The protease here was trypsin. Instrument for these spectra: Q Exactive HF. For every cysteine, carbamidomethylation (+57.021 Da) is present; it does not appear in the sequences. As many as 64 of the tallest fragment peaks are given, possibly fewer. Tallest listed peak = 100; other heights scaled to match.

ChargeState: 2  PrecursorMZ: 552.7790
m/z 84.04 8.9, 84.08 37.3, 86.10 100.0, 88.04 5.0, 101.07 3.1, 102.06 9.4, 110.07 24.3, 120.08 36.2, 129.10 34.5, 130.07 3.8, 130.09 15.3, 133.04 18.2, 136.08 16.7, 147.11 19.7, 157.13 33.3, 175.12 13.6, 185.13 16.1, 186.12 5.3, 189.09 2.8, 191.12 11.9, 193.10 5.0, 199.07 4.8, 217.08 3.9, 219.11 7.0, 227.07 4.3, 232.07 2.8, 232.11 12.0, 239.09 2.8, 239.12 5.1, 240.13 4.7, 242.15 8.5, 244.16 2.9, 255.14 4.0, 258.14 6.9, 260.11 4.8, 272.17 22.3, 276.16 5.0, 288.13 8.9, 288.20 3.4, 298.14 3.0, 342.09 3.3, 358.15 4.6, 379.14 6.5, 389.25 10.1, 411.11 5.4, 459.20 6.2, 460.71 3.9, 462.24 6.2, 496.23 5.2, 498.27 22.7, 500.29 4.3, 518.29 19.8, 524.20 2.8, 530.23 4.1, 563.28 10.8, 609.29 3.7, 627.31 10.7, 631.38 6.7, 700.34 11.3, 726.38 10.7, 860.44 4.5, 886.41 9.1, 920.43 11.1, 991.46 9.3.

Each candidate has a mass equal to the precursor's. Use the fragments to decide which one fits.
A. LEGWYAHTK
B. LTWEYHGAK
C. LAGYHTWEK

Result: C, LAGYHTWEK. Matched b and y ions per candidate: 3 for A, 3 for B and 11 for C.

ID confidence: secure, 99%
Interpreted peaks:
- Imm-E-H2O, 84.04
- Imm-K-NH3, 84.08
- Imm-L/I, 86.10
- Imm-E, 102.06
- Imm-H, 110.07
- y1-H2O, 129.10
- y1-NH3, 130.09
- Imm-Y, 136.08
- y1, 147.11
- a2, 157.13
- b2, 185.13
- internal HT, 239.12
- b3, 242.15
- y2-H2O, 258.14
- y2, 276.16
- internal TW, 288.13
- internal GYH, 358.15
- internal GYHT, 459.20
- y7^2, 460.71
- y3, 462.24
- y8^2, 496.23
- y4, 563.28
- y5, 700.34
- y7, 920.43
- y8, 991.46
Probably mixed in: EDDNIETIR [z=2] - y1 175.12, y2 288.20, y3 389.25, y4 518.29, y5 631.38, y7 860.44